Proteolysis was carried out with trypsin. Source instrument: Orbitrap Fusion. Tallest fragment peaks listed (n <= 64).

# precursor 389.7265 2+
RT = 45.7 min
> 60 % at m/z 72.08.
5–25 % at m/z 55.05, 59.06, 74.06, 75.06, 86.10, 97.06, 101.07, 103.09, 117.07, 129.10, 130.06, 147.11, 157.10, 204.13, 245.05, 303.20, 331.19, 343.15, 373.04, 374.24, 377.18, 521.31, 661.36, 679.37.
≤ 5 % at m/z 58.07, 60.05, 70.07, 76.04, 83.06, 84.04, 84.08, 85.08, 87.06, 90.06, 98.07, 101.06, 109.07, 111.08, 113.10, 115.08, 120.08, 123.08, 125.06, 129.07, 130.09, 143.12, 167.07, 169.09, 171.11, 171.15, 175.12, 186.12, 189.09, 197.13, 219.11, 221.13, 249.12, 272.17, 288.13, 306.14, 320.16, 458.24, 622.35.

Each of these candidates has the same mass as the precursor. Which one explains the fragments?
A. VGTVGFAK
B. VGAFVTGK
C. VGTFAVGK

Answer C: VGTFAVGK.

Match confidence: 0.99
Fragment assignments: 72.08 is Imm-V | 74.06 is Imm-T | 84.08 is Imm-K-NH3 | 120.08 is Imm-F | 129.10 is a2 | 130.09 is y1-NH3 | 143.12 is internal-AV-CO | 147.11 is y1 | 157.10 is b2 | 171.11 is internal-AV | 186.12 is y2-H2O | 204.13 is y2 | 219.11 is internal-FA | 221.13 is internal-TF-CO | 249.12 is internal-TF | 288.13 is internal-GTF-H2O | 303.20 is y3 | 306.14 is internal-GTF | 320.16 is internal-TFA | 331.19 is y7-H2O(2+) | 374.24 is y4 | 377.18 is internal-GTFA | 458.24 is b5-H2O | 521.31 is y5 | 622.35 is y6 | 661.36 is y7-H2O | 679.37 is y7